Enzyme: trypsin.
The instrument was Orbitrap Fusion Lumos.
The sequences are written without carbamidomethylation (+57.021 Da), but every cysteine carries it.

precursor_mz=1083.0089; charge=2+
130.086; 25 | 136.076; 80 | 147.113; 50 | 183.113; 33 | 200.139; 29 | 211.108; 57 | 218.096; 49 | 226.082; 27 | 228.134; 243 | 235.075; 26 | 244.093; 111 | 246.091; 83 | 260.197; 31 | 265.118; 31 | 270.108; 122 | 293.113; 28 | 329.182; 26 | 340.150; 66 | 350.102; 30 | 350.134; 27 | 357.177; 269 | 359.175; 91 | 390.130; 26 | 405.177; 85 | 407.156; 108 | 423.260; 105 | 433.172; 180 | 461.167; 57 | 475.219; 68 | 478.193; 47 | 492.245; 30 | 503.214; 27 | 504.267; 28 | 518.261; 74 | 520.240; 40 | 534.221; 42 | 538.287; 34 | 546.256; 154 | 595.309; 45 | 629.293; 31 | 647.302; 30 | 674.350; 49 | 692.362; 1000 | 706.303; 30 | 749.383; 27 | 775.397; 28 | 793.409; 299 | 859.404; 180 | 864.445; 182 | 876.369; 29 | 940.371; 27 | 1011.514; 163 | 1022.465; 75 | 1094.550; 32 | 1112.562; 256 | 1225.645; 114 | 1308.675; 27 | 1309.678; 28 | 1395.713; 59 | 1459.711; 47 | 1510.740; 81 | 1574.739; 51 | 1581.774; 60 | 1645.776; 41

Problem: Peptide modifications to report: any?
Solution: Yes, the peptide bears oxidation on M8.

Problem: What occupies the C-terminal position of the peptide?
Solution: K, that is, lysine.

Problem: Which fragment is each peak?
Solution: y1 +K = 147.113, y2 +I = 260.197, y3 +Y = 423.260, y4 +D = 538.287, y5 +G = 595.309, y6 +P = 692.362, y7 +T = 793.409, y8 +A = 864.445, y9 +F = 1011.514, y10 +T = 1112.562, y11 +I = 1225.645, y13 +SM(ox) = 1459.711, y14 +D = 1574.739, y15 +A = 1645.776, b2 +LN = 228.134, b3 +E = 357.177, b4 +Y = 520.240, b6 +AD = 706.303, b8 +SM(ox) = 940.371, y1-NH3 = 130.086, y6-H2O = 674.350, y7-H2O = 775.397, y10-H2O = 1094.550, y12-CH4SO = 1308.675, y13-CH4SO = 1395.713, y14-CH4SO = 1510.740, y15-CH4SO = 1581.774, b2-NH3 = 211.108, b3-NH3 = 340.150, b4-NH3 = 503.214, b8-CH4SO = 876.369, a2 = 200.139, a3 = 329.182, a4 = 492.245, internal-NE-H2O = 226.082, internal-SM(ox) = 235.075, internal-NE = 244.093, internal-EY-CO = 265.118, internal-PGD = 270.108, internal-EY = 293.113, internal-DSM(ox) = 350.102, internal-YAD = 350.134, internal-NEY = 407.156, internal-PGDY = 433.172, internal-NEYA = 478.193, internal-PGDYI = 546.256, imm Y = 136.076, y12-CH4SO iso1 = 1309.678

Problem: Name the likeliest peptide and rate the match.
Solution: LNEYADSM(ox)ITFATPGDYIK
Match probability: 99%

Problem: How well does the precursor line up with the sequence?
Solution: We calculate m/z 1083.0090, so the error is -0.1 ppm.

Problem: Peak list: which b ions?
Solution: b2, b3, b4, b6 and b8.